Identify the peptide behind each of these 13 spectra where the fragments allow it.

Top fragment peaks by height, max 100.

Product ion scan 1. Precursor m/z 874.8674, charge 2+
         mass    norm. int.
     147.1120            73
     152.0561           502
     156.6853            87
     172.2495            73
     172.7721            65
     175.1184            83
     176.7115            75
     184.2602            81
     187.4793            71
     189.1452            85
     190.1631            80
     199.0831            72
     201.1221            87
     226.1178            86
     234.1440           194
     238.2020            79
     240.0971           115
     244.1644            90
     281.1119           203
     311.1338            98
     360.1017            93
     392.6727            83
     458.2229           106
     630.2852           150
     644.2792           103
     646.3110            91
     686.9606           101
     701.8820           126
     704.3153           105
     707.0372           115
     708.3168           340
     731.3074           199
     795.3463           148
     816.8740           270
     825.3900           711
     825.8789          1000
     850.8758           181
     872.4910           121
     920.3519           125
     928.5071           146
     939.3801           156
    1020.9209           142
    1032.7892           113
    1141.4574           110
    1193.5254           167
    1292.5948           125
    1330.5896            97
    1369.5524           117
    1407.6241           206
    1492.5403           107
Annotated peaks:
147.11 → y1 +K
234.14 → y2 +S
708.32 → y6
795.35 → y7 +S
458.22 → b4
1193.53 → y11-98
1292.59 → y12-98
1407.62 → y13-98
704.32 → y13-98(2+)
226.12 → b2-18
825.88 → prec-98(2+)
Proposed sequence: DKDVS[Phospho]DTLSPDFDSK
Estimated probability: 0.75
Not ruled out: DKDVSDT[Phospho]LSPDFDSK (0.20); DKDVSDTLS[Phospho]PDFDSK (0.05)
Same sequence; the site is what is uncertain.
Measured neutral mass: 1747.720 Da

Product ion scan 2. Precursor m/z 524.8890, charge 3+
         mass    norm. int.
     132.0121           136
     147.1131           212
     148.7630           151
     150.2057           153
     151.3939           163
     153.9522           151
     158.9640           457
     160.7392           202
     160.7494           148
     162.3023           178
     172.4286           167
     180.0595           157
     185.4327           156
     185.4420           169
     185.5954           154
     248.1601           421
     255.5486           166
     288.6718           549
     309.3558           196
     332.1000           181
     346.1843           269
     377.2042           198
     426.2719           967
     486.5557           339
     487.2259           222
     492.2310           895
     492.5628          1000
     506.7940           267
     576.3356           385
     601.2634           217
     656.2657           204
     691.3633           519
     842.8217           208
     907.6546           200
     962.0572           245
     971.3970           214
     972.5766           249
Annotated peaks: -
Proposed sequence: unidentified
Measured neutral mass: 1571.645 Da

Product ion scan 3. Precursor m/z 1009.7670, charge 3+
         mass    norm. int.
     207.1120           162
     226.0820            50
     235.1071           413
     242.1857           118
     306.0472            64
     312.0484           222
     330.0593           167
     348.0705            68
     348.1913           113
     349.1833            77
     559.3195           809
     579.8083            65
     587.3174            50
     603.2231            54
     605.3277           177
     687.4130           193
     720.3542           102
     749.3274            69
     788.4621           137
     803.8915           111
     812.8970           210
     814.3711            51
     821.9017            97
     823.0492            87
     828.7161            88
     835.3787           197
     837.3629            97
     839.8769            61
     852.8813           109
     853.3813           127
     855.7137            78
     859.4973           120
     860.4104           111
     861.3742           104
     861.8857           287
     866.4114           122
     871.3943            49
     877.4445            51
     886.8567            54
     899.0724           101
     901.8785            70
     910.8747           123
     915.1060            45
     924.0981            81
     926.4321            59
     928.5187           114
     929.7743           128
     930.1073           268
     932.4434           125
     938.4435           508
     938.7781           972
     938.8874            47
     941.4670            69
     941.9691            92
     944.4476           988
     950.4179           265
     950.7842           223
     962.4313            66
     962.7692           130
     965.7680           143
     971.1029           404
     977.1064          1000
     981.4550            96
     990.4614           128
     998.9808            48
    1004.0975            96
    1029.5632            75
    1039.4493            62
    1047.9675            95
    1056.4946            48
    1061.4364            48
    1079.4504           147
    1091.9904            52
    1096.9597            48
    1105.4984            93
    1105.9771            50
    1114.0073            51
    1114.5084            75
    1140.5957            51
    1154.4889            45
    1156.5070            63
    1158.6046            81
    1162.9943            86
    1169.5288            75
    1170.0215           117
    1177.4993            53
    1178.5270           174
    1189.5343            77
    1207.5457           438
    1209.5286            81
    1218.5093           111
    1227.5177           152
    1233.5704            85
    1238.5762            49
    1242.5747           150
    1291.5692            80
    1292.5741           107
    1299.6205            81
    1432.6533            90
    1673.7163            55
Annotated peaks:
349.18 → y3 +SSR
559.32 → y5 +PL
687.41 → y6 +K
788.46 → y7 +T
859.50 → y8 +A
910.87 → y16(2+)
1039.45 → y18(2+) +EK
1096.96 → y19(2+) +D
235.11 → b2 +AY
348.19 → b3 +I
605.33 → b5 +KE
720.35 → b6 +D
835.38 → b7 +D
1079.45 → b9 +DE
1207.55 → b10 +K
1432.65 → b12 +PQ
928.52 → y9-98
1029.56 → y10-98
1158.60 → y11-98
1238.58 → y11-18
579.81 → y11-98(2+)
749.33 → y14-98(2+)
861.89 → y16-98(2+)
990.46 → y18-98(2+)
1047.97 → y19-98(2+)
1162.99 → y21-98(2+)
1227.52 → y22-98(2+)
1291.57 → y23-98(2+)
587.32 → b5-18
1061.44 → b9-18
1189.53 → b10-18
1673.72 → b15-98
837.36 → b15-98(2+)
207.11 → a2
977.11 → prec-98(3+)
1004.10 → prec-17(3+)
242.19 → internal-IK
Proposed sequence: AYIKEDDDEKPQS[Phospho]GDETS[Phospho]ATKPLSSR
Estimated probability: 0.90
Not ruled out: AYIKEDDDEKPQS[Phospho]GDET[Phospho]SATKPLSSR (0.05)
Same sequence; the site is what is uncertain.
PTMs: phosphorylation on S13 and phosphorylation on S18
Intensity explained: 42%
Measured neutral mass: 3026.279 Da
Residues whose order the peaks leave open: A1-Y2, K4-E5, P11-Q12, S13-S18, P22-L23, S24-R26

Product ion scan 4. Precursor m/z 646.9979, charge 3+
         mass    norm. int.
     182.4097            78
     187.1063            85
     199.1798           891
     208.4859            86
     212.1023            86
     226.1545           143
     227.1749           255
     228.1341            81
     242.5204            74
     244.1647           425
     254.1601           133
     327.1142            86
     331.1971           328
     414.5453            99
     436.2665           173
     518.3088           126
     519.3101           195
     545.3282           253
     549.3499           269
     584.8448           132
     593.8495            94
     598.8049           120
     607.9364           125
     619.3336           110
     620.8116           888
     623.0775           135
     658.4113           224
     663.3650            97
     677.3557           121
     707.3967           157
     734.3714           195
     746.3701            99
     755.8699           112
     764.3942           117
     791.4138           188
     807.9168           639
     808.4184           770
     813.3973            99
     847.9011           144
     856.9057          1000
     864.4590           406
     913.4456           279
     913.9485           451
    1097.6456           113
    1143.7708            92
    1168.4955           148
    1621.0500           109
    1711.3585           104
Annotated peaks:
244.16 → y2 +PK
331.20 → y3 +S
545.33 → y5 +TL
658.41 → y6 +L
755.87 → y13(2+)
813.40 → y14(2+) +D
856.91 → y15(2+) +S
913.45 → y16(2+) +L
227.17 → b2 +IL
1168.50 → b10
226.15 → y2-18
1097.65 → y10-98
807.92 → y15-98(2+)
847.90 → y15-18(2+)
864.46 → y16-98(2+)
199.18 → a2
808.42 → y15-98(2+) M+1
913.95 → y16(2+) M+1
Proposed sequence: ILSDSNNS[Phospho]KEILTLSPK
Estimated probability: 0.90
Not ruled out: ILSDS[Phospho]NNSKEILTLSPK (0.05)
Same sequence; the site is what is uncertain.
PTMs: phosphorylation on S8
Intensity explained: 60%
Measured neutral mass: 1937.972 Da
Residues whose order the peaks leave open: S5-E10, T13-L14, P16-K17

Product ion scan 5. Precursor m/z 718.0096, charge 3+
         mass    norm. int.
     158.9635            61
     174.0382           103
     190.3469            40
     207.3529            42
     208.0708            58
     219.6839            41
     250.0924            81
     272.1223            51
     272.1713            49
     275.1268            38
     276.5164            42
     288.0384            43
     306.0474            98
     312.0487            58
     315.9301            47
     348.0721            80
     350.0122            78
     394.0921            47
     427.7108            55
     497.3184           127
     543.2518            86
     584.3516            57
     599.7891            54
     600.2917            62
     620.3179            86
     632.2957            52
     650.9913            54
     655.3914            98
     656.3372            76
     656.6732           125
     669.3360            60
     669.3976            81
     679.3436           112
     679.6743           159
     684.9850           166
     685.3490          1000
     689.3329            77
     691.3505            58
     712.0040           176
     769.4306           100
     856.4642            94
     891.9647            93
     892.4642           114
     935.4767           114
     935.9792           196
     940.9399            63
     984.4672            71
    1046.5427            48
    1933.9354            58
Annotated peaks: -
Proposed sequence: no peptide assigned
Measured neutral mass: 2151.007 Da

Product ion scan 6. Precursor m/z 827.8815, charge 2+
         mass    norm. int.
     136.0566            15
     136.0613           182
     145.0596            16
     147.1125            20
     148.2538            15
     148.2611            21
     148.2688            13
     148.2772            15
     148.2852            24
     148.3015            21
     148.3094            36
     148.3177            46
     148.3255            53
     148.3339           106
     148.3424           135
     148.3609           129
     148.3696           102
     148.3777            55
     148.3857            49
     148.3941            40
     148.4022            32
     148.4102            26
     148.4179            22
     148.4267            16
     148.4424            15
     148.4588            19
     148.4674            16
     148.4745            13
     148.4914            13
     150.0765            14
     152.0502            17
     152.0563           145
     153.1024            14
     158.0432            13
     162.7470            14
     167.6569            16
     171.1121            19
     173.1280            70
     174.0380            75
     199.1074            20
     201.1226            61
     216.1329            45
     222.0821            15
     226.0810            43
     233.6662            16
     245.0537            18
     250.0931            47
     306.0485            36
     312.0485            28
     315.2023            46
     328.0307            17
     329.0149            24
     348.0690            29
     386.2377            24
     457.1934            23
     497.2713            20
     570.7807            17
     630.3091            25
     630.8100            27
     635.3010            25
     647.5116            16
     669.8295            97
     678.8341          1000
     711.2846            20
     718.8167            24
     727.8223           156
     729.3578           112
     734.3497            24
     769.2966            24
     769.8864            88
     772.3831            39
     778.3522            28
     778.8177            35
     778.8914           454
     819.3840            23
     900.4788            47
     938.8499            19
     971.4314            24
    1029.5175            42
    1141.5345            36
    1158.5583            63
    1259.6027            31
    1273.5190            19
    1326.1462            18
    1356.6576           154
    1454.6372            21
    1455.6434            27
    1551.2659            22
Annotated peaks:
147.11 → y1 +K
1454.64 → y12
727.82 → y12(2+)
778.35 → y13(2+) +T
201.12 → b2 +VT
216.13 → y2-98
315.20 → y3-98
386.24 → y4-98
772.38 → y7-98
900.48 → y8-98
1029.52 → y9-98
1158.56 → y10-98
1259.60 → y11-98
630.31 → y11-98(2+)
1356.66 → y12-98
678.83 → y12-98(2+)
718.82 → y12-18(2+)
729.36 → y13-98(2+)
173.13 → a2
778.89 → prec-98(2+)
171.11 → internal-AV
199.11 → internal-TP
457.19 → internal-PTEE
630.81 → y11-98(2+) M+1
1455.64 → y12 M+1
Proposed sequence: VTPTEEKEQEAVS[Phospho]K
Estimated probability: 0.99
Not ruled out: -
PTMs: phosphorylation on S13
Intensity explained: 52%
Measured neutral mass: 1653.748 Da
Residues whose order the peaks leave open: P3-S13

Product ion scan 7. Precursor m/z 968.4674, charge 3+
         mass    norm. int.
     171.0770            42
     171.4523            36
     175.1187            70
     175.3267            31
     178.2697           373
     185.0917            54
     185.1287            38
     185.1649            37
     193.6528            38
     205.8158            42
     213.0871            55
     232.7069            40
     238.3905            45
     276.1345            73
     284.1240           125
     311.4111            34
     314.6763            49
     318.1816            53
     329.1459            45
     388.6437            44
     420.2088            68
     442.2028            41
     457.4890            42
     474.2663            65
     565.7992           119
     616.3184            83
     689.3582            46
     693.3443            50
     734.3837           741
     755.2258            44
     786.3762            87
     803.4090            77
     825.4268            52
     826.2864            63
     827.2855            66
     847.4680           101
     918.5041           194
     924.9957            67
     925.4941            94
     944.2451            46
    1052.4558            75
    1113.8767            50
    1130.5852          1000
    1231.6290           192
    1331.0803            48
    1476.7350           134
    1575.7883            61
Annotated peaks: -
Proposed sequence: none found
Measured neutral mass: 2902.380 Da

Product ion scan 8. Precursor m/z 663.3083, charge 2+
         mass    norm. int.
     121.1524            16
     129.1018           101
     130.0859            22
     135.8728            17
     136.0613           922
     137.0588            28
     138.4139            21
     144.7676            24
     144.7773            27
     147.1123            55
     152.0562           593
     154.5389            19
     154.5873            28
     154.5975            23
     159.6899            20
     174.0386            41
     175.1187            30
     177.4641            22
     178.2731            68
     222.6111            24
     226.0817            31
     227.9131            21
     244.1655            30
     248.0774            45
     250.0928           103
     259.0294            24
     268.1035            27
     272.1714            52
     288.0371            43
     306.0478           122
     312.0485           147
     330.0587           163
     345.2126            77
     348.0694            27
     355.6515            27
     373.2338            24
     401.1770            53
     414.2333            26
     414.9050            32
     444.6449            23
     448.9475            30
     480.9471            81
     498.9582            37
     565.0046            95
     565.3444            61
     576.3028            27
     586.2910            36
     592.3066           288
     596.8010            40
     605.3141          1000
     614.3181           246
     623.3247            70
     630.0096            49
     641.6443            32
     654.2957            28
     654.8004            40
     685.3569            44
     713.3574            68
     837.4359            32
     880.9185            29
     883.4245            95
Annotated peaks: -
Proposed sequence: no reliable match
Measured neutral mass: 1324.602 Da

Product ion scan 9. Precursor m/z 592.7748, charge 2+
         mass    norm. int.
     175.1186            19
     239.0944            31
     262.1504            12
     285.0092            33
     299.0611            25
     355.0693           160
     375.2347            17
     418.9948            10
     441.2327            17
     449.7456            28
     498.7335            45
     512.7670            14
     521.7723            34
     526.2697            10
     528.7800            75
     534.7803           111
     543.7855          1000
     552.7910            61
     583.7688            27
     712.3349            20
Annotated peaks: -
Proposed sequence: unknown
Measured neutral mass: 1183.535 Da

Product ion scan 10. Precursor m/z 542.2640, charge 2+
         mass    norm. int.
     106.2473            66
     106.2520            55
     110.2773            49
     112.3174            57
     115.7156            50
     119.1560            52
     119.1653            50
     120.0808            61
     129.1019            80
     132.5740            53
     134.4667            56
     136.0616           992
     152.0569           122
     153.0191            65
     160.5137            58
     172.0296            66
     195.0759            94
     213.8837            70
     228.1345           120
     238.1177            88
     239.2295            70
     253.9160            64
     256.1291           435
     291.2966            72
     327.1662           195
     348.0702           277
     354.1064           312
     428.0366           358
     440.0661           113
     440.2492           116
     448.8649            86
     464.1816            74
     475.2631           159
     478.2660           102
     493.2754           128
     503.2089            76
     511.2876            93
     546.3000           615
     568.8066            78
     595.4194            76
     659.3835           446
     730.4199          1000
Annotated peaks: -
Proposed sequence: no peptide assigned
Measured neutral mass: 1082.513 Da

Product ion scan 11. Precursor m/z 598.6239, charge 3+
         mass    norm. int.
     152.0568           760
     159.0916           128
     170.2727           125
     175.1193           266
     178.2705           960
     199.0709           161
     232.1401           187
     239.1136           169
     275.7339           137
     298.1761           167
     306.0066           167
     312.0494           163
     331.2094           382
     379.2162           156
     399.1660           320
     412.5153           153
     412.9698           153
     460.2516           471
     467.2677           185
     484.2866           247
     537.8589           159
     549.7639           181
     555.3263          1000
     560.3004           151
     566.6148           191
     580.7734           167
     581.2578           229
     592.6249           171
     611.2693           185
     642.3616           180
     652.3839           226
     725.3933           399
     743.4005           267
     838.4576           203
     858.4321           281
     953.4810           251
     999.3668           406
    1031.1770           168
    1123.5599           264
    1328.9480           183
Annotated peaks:
175.12 → y1 +R
232.14 → y2 +G
331.21 → y3 +V
460.25 → y4 +E
484.29 → b5
555.33 → b6 +A
652.38 → b7 +P
838.46 → b8 +W
953.48 → b9 +D
611.27 → b11(2+) +TS[Phospho]
642.36 → y6-98
743.40 → y7-98
858.43 → y8-98
1123.56 → b11-98
592.62 → prec-18(3+)
399.17 → internal-PWD
159.09 → W immonium
Proposed sequence: KVQGAAPWDTS[Phospho]LEVGR
Estimated probability: 0.95
Not ruled out: -
PTMs: phosphorylation on S11
Intensity explained: 47%
Measured neutral mass: 1792.850 Da
Residues whose order the peaks leave open: K1-A5, T10-S11

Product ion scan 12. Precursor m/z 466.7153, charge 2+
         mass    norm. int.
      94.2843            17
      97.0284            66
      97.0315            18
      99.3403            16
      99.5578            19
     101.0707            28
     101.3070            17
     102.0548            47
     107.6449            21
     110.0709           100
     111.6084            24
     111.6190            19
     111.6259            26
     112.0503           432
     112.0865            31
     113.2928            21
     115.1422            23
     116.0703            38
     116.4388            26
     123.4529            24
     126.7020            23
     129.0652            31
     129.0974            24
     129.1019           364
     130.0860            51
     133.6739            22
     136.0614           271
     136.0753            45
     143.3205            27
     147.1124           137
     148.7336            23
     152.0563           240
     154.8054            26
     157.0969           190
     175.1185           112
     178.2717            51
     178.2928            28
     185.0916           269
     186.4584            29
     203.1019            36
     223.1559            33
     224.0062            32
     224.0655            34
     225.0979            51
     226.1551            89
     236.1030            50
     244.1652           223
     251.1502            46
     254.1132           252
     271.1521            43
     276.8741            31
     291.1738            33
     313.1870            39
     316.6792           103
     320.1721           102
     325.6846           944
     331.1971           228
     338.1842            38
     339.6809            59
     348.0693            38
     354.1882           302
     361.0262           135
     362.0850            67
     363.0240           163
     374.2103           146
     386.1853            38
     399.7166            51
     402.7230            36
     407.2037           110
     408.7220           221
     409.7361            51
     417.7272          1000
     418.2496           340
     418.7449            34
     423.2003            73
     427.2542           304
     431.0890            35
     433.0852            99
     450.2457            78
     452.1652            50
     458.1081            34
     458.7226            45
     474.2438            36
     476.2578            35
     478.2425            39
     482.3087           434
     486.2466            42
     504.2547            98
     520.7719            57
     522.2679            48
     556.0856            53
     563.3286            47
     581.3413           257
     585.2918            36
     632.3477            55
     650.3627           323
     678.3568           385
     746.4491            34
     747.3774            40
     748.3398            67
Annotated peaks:
147.11 → y1 +K
244.17 → y2 +P
331.20 → y3 +S
581.34 → y5 +LH
291.17 → y5(2+)
748.34 → y6 +S[Phospho]
423.20 → y7(2+) +P
185.09 → b2 +SP
129.10 → y1-18
130.09 → y1-17
226.16 → y2-18
313.19 → y3-18
450.25 → y4-18
563.33 → y5-18
650.36 → y6-98
325.68 → y6-98(2+)
374.21 → y7-98(2+)
254.11 → b3-98
504.25 → b5-98
157.10 → a2
417.73 → prec-98(2+)
223.16 → internal-LH-28
225.10 → internal-HS
251.15 → internal-LH
320.17 → internal-LHS-18
338.18 → internal-LHS
110.07 → H immonium
Proposed sequence: SPS[Phospho]LHSPK
Estimated probability: 0.95
Not ruled out: -
PTMs: phosphorylation on S3
Intensity explained: 48%
Measured neutral mass: 931.416 Da
Residues whose order the peaks leave open: L4-H5

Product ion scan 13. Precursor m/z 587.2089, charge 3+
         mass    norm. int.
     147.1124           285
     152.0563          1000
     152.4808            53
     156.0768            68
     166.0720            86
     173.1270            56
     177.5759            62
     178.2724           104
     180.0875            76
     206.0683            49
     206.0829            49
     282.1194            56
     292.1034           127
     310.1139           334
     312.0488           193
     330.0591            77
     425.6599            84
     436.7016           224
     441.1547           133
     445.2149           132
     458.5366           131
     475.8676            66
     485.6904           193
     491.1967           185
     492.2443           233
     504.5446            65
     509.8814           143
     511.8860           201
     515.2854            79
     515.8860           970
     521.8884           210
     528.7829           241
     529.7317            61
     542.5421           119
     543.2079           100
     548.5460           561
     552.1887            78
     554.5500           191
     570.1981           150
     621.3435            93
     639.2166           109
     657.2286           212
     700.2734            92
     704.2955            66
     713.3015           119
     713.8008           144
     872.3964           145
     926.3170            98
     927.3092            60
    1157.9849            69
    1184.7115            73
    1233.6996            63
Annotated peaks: -
Proposed sequence: unassigned
Measured neutral mass: 1758.605 Da

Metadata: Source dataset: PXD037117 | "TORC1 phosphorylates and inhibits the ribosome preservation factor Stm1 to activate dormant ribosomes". The study covers Saccharomyces cerevisiae and Homo sapiens. Cells lysed in guanidine HCl, reduced, alkylated with chloroacetamide, trypsin digested, C18 desalted, Fe(III)-IMAC phosphopeptide enrichment; EASY-nLC 1200 C18 nanoLC, Orbitrap Fusion Lumos DDA with HCD and Orbitrap MS2. The instrument was Orbitrap Fusion Lumos.